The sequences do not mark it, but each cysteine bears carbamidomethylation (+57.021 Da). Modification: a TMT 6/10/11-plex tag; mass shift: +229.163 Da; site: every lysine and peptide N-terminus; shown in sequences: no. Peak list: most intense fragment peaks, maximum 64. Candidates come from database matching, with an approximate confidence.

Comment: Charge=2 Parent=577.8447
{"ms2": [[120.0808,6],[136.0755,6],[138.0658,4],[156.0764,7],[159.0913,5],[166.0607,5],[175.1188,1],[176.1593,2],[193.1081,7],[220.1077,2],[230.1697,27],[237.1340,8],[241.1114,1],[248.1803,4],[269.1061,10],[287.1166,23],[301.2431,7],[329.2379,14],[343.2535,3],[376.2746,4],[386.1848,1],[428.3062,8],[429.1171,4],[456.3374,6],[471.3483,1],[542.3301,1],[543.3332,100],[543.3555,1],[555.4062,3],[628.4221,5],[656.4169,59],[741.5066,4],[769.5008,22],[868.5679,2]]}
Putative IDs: {"VVDLIVHM": "very strong, 99%"}
Molecular formula: C50[13C]4H92N11[15N]O13S
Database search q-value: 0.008
Observed mass: 1153.675 Da
Termini: one end was not made by the enzyme
Assigned peaks:
y2 287.1166
y3 386.1848
b1 329.2379
b2 428.3062
b3 543.3332
b4 656.4169
b5 769.5008
b6 868.5679
y2-H2O 269.1061
a1 301.2431
a4 628.4221
a5 741.5066
int. VH 237.1340
intact tag 230.1697

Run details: Protease used: trypsin. These are HCD spectra acquired on Q Exactive.